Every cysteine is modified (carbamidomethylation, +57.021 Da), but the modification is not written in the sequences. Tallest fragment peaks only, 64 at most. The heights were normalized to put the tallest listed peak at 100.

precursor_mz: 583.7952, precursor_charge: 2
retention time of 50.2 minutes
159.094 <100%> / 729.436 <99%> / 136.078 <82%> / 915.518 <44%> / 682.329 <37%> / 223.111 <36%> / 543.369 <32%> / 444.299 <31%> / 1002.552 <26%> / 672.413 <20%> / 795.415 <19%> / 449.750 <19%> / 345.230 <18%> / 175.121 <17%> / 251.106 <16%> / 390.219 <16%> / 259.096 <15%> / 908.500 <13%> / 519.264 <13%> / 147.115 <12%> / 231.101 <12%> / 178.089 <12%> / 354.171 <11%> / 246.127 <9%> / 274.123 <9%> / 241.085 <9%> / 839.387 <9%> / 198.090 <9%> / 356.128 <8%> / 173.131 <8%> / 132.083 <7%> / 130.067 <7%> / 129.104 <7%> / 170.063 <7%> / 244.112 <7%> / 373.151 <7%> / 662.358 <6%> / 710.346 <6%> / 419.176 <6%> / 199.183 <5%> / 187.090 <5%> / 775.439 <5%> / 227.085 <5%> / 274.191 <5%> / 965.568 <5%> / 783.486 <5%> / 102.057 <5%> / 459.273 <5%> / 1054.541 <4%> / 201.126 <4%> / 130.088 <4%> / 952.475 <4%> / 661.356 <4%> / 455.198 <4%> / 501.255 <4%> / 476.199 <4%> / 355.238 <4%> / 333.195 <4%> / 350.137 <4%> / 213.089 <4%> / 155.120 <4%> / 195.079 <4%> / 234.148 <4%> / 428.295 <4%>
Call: EELLYEGWK (90%)
PTMs: none
Formula: C55H79N11O17
Intensity explained: 39%
Bonds covered: 7 of 8
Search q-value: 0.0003
Order taken from the database: none
Fragment matches: [(102.057, "a1"), (129.104, "y1-H2O"), (130.088, "y1-NH3"), (136.078, "imm Y"), (147.115, "y1"), (159.094, "imm W"), (231.101, "a2"), (241.085, "b2-H2O"), (259.096, "b2"), (333.195, "y2"), (350.137, "YEG internal"), (354.171, "b3-H2O"), (390.219, "y3"), (501.255, "y4-H2O"), (519.264, "y4"), (682.329, "y5"), (795.415, "y6"), (908.500, "y7")]
Probably co-isolated: YSWGEVVAVR (2+), giving y1 175.121, b2 251.106, y2 274.191, y3 345.230, y4 444.299, y5 543.369, y6 672.413, y7 729.436, y8 915.518, y9 1002.552

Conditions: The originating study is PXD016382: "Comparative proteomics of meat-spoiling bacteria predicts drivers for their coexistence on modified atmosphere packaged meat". Proteolysis: trypsin. Acquisition: HCD on Q Exactive HF-X.